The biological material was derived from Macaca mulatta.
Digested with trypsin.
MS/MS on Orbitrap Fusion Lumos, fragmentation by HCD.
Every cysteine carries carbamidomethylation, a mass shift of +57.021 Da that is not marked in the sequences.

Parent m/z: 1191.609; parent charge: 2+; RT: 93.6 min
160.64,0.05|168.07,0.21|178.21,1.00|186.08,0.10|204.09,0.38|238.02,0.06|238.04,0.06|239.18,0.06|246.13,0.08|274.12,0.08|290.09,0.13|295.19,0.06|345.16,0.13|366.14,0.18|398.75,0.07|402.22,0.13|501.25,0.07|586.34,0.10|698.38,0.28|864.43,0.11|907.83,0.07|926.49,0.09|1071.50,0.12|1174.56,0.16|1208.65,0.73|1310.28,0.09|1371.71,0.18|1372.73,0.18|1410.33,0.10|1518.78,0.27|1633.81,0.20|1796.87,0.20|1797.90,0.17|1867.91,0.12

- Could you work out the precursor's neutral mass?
  Result 2381.203 Da; calc: (m/z − 1.00728) × 2.

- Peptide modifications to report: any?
  No, none.

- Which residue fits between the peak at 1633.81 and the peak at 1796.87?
  The spacing of 163.06 matches tyrosine (Y), whose residue mass is 163.06.

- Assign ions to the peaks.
  698.38 -> y5 | 926.49 -> y7 +ID | 1208.65 -> y10 +PGK | 1371.71 -> y11 +Y | 1518.78 -> y12 +F | 1633.81 -> y13 +D | 1796.87 -> y14 +Y | 1867.91 -> y15 +A | 402.22 -> b3 +LKC | 586.34 -> b5 +LA | 864.43 -> b7 +YD | 1174.56 -> b9 +FY | 345.16 -> internal CLA

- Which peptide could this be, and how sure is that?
  LKCLAYDFYPGKIDVHWTR, secure, 99%

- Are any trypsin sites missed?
  Yes, 2: after K2 and K12.

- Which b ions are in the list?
  b3, b5, b7 and b9.

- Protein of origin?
  Zinc-alpha-2-glycoprotein (AZGP1, F6YWS9), residues 223 to 241 (not unique: other genes encoding it, 1).

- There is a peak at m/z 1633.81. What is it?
  The annotation at m/z 1633.81 is y13, which stands for the last 13 residues (DFYPGKIDVHWTR), charge 1+.